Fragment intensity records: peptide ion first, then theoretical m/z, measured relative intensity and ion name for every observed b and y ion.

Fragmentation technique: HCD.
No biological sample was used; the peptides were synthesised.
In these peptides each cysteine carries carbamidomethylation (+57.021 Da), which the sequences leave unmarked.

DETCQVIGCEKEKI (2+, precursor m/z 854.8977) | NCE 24
245.08 [16] = b(2)
260.20 [22] = y(2)
346.12 [16] = b(3)
389.24 [11] = y(3)
517.33 [19] = y(4)
634.21 [12] = b(5)
682.34 [16] = y(11)^2
732.86 [40] = y(12)^2
733.28 [50] = b(6)
789.35 [19] = b(13)^2
797.38 [45] = y(13)^2
806.41 [12] = y(6)
846.37 [82] = b(7)
863.43 [100] = y(7)
976.51 [63] = y(8)
1075.58 [32] = y(9)
1203.64 [11] = y(10)
1449.60 [13] = b(12)

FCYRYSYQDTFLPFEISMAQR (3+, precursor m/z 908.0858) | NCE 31
175.12 [11] = y(1)
303.18 [3] = y(2)
308.11 [8] = b(2)
505.26 [7] = y(4)
539.77 [22] = y(9)^2
584.75 [4] = b(8)^2
592.29 [24] = y(5)
596.31 [4] = y(10)^2
627.27 [3] = b(4)
642.26 [6] = b(9)^2
692.78 [9] = b(10)^2
705.37 [20] = y(6)
834.41 [19] = y(7)
981.48 [17] = y(8)
1040.43 [7] = b(7)
1078.54 [100] = y(9)
1168.49 [4] = b(8)
1191.62 [10] = y(10)
1283.52 [7] = b(9)
1338.69 [4] = y(11)
1384.56 [5] = b(10)
1531.63 [6] = b(11)
1644.72 [7] = b(12)

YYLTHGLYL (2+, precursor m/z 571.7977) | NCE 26
132.10 [32] = y(1)
295.17 [54] = y(2)
327.13 [33] = b(2)
352.19 [4] = y(6)^2
368.18 [3] = b(6)^2
408.73 [1] = y(7)^2
424.72 [6] = b(7)^2
440.22 [3] = b(3)
490.27 [1] = y(8)^2
506.25 [5] = b(8)^2
541.27 [1] = b(4)
602.33 [13] = y(5)
678.32 [5] = b(5)
703.38 [21] = y(6)
735.35 [15] = b(6)
816.46 [86] = y(7)
848.43 [100] = b(7)
979.52 [32] = y(8)
1011.49 [50] = b(8)

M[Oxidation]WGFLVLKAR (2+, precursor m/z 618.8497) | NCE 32
175.12 [15] = y(1)
246.16 [9] = y(2)
334.12 [29] = b(2)
350.25 [2] = y(6)^2
374.25 [12] = y(3)
391.14 [18] = b(3)
452.29 [5] = y(8)^2
487.34 [23] = y(4)
538.21 [4] = b(4)
545.33 [6] = y(9)^2
586.40 [32] = y(5)
699.49 [38] = y(6)
846.56 [24] = y(7)
903.58 [100] = y(8)
1089.66 [10] = y(9)

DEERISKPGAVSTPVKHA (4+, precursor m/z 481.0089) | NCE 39
227.11 [100] = y(2)
245.08 [12] = b(2)
265.61 [3] = b(4)^2
276.17 [37] = y(5)^2
326.69 [3] = y(6)^2
355.21 [34] = y(3)
374.12 [3] = b(3)
419.74 [1] = y(8)^2
454.28 [16] = y(4)
478.25 [2] = b(8)^2
483.77 [2] = y(10)^2
506.76 [2] = b(9)^2
530.22 [20] = b(4)
532.30 [4] = y(11)^2
542.28 [12] = b(10)^2
551.33 [46] = y(5)
591.81 [6] = b(11)^2
596.35 [3] = y(12)^2
635.33 [4] = b(12)^2
643.30 [12] = b(5)
652.38 [4] = y(6)
685.85 [2] = b(13)^2
730.34 [23] = b(6)
739.41 [7] = y(7)
838.48 [2] = y(8)
858.43 [24] = b(7)
966.54 [2] = y(10)

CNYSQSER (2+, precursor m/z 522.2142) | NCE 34
175.12 [37] = y(1)
275.08 [48] = b(2)
304.16 [4] = y(2)
391.19 [37] = y(3)
438.14 [11] = b(3)
519.25 [39] = y(4)
606.28 [92] = y(5)
769.35 [100] = y(6)
883.39 [23] = y(7)

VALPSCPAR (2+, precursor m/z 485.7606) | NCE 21
171.11 [26] = b(2)
175.12 [1] = y(1)
284.20 [26] = b(3)
343.21 [1] = y(3)
344.17 [62] = y(6)^2
381.25 [1] = b(4)
400.71 [48] = y(7)^2
436.23 [1] = y(8)^2
468.28 [1] = b(5)
503.24 [1] = y(4)
590.27 [4] = y(5)
628.31 [1] = b(6)
687.32 [100] = y(6)
800.41 [10] = y(7)
871.45 [3] = y(8)

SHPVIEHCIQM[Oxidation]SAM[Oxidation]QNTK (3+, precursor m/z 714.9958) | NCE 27
225.10 [62] = b(2)
362.20 [1] = y(3)
480.72 [5] = b(8)^2
535.73 [1] = y(9)^2
601.29 [2] = b(10)^2
637.30 [1] = y(5)
674.81 [1] = b(11)^2
740.82 [2] = y(12)^2
805.34 [1] = y(13)^2
827.36 [2] = b(14)^2
861.88 [5] = y(14)^2
911.42 [1] = y(15)^2
942.40 [4] = y(8)
959.94 [100] = y(16)^2
960.44 [52] = b(8)
1070.46 [1] = y(9)
1183.54 [2] = y(10)

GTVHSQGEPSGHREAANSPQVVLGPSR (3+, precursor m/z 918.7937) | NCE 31
159.08 [6] = b(2)
175.12 [9] = y(1)
395.20 [76] = b(4)
416.23 [13] = y(4)
482.24 [40] = b(5)
529.31 [13] = y(5)
610.29 [15] = b(6)
628.38 [8] = y(6)
667.32 [11] = b(7)
730.34 [8] = b(14)^2
790.93 [10] = y(15)^2
796.36 [39] = b(8)
893.41 [12] = b(9)
901.91 [12] = b(18)^2
952.56 [21] = y(9)
980.01 [100] = y(19)^2
1039.59 [10] = y(10)
1044.53 [14] = y(20)^2
1073.04 [49] = y(21)^2
1137.07 [36] = y(22)^2
1249.12 [15] = y(24)^2

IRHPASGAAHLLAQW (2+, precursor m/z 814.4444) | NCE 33
205.10 [2] = y(1)
270.19 [6] = b(2)
333.16 [5] = y(2)
360.20 [1] = b(7)^2
395.72 [4] = b(8)^2
404.19 [1] = y(3)
407.25 [5] = b(3)
431.24 [9] = b(9)^2
499.77 [100] = b(10)^2
504.30 [1] = b(4)
517.28 [1] = y(4)
556.31 [60] = b(11)^2
575.34 [2] = b(5)
612.85 [32] = b(12)^2
630.36 [1] = y(5)
648.37 [22] = b(13)^2
662.37 [1] = b(6)
712.40 [10] = b(14)^2
719.39 [1] = b(7)
767.42 [2] = y(6)
790.43 [4] = b(8)
838.46 [1] = y(7)
861.47 [34] = b(9)
998.53 [9] = b(10)
1053.55 [1] = y(10)
1111.61 [4] = b(11)
1124.58 [1] = y(11)
1221.64 [1] = y(12)
1224.70 [3] = b(12)
1295.73 [4] = b(13)
1358.70 [1] = y(13)